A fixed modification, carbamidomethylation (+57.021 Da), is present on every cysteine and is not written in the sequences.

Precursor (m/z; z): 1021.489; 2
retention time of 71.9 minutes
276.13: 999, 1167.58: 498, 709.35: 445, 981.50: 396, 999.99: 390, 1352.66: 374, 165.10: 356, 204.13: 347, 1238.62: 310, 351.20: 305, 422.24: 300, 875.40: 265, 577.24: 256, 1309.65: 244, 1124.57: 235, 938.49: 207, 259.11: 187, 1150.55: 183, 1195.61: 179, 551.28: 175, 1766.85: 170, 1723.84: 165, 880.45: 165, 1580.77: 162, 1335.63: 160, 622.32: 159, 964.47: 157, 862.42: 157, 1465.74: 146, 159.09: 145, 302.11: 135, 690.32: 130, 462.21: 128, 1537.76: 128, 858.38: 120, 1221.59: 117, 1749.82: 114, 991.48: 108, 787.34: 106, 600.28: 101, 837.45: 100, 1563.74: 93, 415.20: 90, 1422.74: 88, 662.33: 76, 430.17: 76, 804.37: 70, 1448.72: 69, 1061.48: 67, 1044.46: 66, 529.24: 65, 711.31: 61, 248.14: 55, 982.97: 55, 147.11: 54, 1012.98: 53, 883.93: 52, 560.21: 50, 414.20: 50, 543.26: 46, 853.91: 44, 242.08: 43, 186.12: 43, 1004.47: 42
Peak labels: y1 +K 147.11; y2 +G 204.13; y3 +F 351.20; y4 +A 422.24; y5 +E 551.28; y6 +A 622.32; y7 +S 709.35; y8 +K[+43.0058] 880.45; y9 +T 981.50; y10 +W 1167.58; y11 +A 1238.62; y12 +N 1352.66; y13 +L 1465.74; y14 +D 1580.77; y15 +W 1766.85; y15++ 883.93; b2 +FQ 276.13; b3 +W 462.21; b4 +D 577.24; b5 +L 690.32; b6 +N 804.37; b7 +A 875.40; b8 +W 1061.48; y2-H2O 186.12; y9-NH3 964.47; y10-NH3 1150.55; y11-NH3 1221.59; y12-NH3 1335.63; y13-NH3 1448.72; y14-NH3 1563.74; y15-NH3 1749.82; b2-NH3 259.11; b4-NH3 560.21; b6-NH3 787.34; b7-NH3 858.38; b8-NH3 1044.46; a2 248.14; a5 662.33; p-NH3++ 1012.98; internal-WD 302.11; internal-DLNA 414.20; internal-WDL 415.20; internal-QWD 430.17; internal-WDLN 529.24; internal-QWDL 543.26; imm(W) 159.09
Best match: FQWDLNAWTK[+43.0058]SAEAFGK
Chance of being right: 90%
Modified residues: carbamylation on K10 | Explained intensity: 75% | Bond coverage: 15 of 16 | Order not shown by the fragments: F1-Q2

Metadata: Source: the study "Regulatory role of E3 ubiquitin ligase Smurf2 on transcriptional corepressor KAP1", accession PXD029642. Material from Homo sapiens was analysed. Experimental condition: strain: HEK293T; material: cells; genotype: FLAG-KAP1 overexpression. Digestion protease: trypsin. Peptides were fragmented with HCD and the spectra were recorded on Q Exactive.